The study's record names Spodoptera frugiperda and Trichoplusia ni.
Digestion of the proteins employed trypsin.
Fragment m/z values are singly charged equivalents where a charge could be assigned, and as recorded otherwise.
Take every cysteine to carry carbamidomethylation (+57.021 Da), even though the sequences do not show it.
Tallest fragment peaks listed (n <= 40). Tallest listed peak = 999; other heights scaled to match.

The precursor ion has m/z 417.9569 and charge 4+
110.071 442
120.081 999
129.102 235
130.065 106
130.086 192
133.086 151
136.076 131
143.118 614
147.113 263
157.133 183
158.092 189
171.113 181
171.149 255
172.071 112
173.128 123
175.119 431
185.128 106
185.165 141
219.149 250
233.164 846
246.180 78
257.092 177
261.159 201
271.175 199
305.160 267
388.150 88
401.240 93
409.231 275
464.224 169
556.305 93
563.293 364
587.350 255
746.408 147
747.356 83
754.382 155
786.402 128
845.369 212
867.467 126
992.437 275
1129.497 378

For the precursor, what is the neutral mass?
The expression (m/z − 1.00728) × 4 evaluates to 1667.798 Da.

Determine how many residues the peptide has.
Its length is 14 residues.

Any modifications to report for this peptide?
Negative.

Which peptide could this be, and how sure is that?
  VAVNGVHFCEFPHR (prob. 0.99)

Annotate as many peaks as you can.
y1 (175.119), y3 (409.231), y4 (556.305), y6 (845.369), y7 (992.437), y8 (1129.497), b2 (171.113), y1-NH3 (158.092), a2 (143.118), int NG (172.071), imm H (110.071), imm F (120.081)

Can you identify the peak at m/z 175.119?
mz=175.119; ion=y1; description=the last residue (R), charge 1+

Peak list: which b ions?
b2.